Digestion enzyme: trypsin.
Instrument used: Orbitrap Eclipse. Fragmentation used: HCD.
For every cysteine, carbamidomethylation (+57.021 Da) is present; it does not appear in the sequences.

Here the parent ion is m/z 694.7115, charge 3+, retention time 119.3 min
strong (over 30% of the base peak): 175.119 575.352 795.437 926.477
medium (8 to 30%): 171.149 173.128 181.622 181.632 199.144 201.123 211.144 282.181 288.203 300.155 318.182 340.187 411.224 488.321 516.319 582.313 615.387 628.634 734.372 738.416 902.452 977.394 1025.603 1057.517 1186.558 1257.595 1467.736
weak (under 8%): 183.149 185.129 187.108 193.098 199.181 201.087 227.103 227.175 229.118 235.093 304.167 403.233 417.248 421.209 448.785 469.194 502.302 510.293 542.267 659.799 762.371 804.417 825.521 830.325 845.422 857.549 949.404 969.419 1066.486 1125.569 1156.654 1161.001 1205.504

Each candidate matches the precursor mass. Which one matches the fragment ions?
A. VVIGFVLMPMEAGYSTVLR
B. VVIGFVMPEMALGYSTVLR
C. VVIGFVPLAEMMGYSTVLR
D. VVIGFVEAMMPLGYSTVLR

Choice C (VVIGFVPLAEMMGYSTVLR).

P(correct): 99%
Fragment matches: a2 at 171.15 | int(TV-CO) at 173.13 | y1 at 175.12 | int(PL-CO) at 183.15 | int(LA) at 185.13 | b2 at 199.14 | int(AE) at 201.09 | int(TV) at 201.12 | int(PL) at 211.14 | int(PLA) at 282.18 | y2 at 288.20 | int(GFV) at 304.17 | int(IGF) at 318.18 | int(PLAE) at 411.22 | int(VIGF) at 417.25 | y4 at 488.32 | b5 at 516.32 | int(PLAEM) at 542.27 | y5 at 575.35 | b6 at 615.39 | y13^2 at 734.37 | y6 at 738.42 | y7 at 795.44 | b8 at 825.52 | y8 at 926.48 | b10 at 1025.60 | y9 at 1057.52 | b11 at 1156.65 | y10 at 1186.56 | y11 at 1257.60 | y13 at 1467.74